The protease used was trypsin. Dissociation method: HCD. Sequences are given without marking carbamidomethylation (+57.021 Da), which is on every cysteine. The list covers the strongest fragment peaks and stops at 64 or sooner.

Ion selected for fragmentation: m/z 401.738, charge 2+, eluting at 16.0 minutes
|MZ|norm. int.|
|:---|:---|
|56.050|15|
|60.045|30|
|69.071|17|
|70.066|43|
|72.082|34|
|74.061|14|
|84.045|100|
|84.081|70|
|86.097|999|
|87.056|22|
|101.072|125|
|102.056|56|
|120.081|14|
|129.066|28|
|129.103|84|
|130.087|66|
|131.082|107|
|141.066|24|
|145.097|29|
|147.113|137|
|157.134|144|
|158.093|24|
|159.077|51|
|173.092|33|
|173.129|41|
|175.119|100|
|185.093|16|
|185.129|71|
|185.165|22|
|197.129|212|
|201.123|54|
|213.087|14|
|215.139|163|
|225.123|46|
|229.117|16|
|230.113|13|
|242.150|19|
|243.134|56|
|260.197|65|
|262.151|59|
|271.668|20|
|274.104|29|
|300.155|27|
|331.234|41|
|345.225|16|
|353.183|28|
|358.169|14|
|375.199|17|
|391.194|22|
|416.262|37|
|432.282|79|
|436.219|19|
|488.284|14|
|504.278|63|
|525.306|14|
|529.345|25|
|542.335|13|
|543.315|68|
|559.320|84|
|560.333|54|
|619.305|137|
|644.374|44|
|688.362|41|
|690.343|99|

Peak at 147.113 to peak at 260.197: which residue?
A difference of 113.084 is observed; it matches leucine or isoleucine (L/I), residue mass 113.084.

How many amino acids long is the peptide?
The peptide is 7 residues long.

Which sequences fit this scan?
#1 ELQTALK | near certain

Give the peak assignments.
74.06 immonium T, 84.05 immonium E-18, 84.08 immonium K-17, 86.10 immonium L/I, 101.07 immonium Q, 102.06 a1, 129.10 y1-18, 130.09 y1-17, 145.10 TA-28 internal, 147.11 y1, 157.13 AL-28 internal, 173.09 TA internal, 185.13 AL internal, 215.14 a2, 225.12 b2-18, 230.11 QT internal, 242.15 LQ internal, 243.13 b2, 260.20 y2, 271.67 y5-18^2, 331.23 y3, 353.18 b3-18, 432.28 y4, 542.34 y5-18, 543.32 y5-17

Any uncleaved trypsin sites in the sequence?
Zero.